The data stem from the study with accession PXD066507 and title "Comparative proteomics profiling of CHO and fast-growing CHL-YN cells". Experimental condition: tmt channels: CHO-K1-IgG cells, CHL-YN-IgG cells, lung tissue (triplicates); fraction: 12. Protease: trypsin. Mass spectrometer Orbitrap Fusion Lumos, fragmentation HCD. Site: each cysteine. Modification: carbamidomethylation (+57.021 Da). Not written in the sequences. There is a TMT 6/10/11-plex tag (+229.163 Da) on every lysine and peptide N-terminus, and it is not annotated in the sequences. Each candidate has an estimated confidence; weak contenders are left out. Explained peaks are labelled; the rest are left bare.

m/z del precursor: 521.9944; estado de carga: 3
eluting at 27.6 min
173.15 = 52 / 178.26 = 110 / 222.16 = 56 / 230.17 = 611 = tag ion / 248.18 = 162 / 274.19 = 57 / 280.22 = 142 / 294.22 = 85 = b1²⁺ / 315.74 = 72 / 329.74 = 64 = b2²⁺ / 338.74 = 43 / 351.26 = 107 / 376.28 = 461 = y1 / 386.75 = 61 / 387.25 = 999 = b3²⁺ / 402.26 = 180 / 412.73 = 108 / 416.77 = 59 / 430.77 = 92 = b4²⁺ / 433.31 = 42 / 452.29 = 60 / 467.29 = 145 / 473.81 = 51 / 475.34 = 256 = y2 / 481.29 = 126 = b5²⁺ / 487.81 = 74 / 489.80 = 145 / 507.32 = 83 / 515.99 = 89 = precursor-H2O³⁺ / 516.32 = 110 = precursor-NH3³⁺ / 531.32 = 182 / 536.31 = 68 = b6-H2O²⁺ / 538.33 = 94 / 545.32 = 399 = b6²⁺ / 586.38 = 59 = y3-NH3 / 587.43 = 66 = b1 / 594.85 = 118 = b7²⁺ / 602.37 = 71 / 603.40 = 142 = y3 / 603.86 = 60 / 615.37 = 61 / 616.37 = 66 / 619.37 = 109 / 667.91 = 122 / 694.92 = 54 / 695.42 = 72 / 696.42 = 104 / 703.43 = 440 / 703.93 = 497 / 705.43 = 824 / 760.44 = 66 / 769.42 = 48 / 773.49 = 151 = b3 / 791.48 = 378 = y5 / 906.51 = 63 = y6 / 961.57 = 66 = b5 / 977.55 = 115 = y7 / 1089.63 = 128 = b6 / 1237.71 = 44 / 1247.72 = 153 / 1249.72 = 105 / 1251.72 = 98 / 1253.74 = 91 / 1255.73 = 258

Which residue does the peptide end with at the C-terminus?
K, lysine.

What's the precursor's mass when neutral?
1562.961 Da = 3 × (m/z − 1.00728).

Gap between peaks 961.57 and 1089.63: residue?
Spacing 128.06 -> glutamine (Q), residue mass 128.06.

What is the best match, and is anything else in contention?
KADSTQVK
Conf.: 99%
Also possible: n/a

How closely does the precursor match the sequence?
Error +0.8 ppm vs. calculated m/z 521.9940.

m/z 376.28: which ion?
The m/z 376.28 peak is y1, meaning the last residue (K), charge 1+.

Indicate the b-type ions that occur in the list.
b1, b2, b3, b4, b5, b6 and b7.

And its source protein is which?
Cation-independent mannose-6-phosphate receptor (Igf2r, A0A8C2MX50), residues 386 to 393; it is shared, with other genes numbering 1.